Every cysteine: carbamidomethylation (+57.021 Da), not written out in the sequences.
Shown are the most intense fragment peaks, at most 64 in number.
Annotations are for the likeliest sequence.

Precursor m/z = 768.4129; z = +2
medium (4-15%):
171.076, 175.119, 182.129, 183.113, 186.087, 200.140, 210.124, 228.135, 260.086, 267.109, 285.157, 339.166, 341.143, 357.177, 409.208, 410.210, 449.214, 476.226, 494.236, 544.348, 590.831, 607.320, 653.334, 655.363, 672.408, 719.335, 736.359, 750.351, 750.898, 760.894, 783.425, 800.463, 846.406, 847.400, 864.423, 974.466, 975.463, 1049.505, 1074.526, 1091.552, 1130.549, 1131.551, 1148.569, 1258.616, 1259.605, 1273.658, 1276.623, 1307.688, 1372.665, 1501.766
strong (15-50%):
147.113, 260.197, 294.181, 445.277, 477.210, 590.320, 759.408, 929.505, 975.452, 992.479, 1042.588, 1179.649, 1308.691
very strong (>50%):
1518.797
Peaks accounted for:
* 147.11 = y1 +K
* 260.20 = y2 +L
* 445.28 = y4 +GQ
* 544.35 = y5 +V
* 672.41 = y6 +Q
* 800.46 = y7 +Q
* 929.51 = y8 +E
* 1042.59 = y9 +L
* 1179.65 = y10 +H
* 1308.69 = y11 +E
* 228.14 = b2 +QV
* 357.18 = b3 +E
* 494.24 = b4 +H
* 607.32 = b5 +L
* 736.36 = b6 +E
* 864.42 = b7 +Q
* 992.48 = b8 +Q
* 1091.55 = b9 +V
* 1148.57 = b10 +G
* 1276.62 = b11 +Q
* 210.12 = b2-H2O
* 339.17 = b3-H2O
* 476.23 = b4-H2O
* 477.21 = b4-NH3
* 719.34 = b6-NH3
* 846.41 = b7-H2O
* 847.40 = b7-NH3
* 974.47 = b8-H2O
* 975.45 = b8-NH3
* 1074.53 = b9-NH3
* 1130.55 = b10-H2O
* 1131.55 = b10-NH3
* 1258.62 = b11-H2O
* 1259.61 = b11-NH3
* 200.14 = a2
* 759.41 = precursor-H2O^2
* 186.09 = internal GQ
* 267.11 = internal EH
* 285.16 = internal QVG
* 975.46 = b8-H2O M+1
Best hit: QVEHLEQQVGQLK (99%)
Formula: C66H110N20O22; Calculated mass: 1534.8104 Da; Precursor mass error: +0.6 ppm; Matched intensity: 62%; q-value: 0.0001; Source protein: Involucrin (IVL, P07476); Position in protein: 419-431; Measured neutral mass: 1534.811 Da; Stretches of unproven order: Q1-V2

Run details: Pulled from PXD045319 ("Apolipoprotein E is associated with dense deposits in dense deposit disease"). The material is from Homo sapiens. Conditions of this sample: material: laser-microdissected glomeruli (FFPE kidney biopsy); clinical group: dense deposit disease. The protease here was trypsin.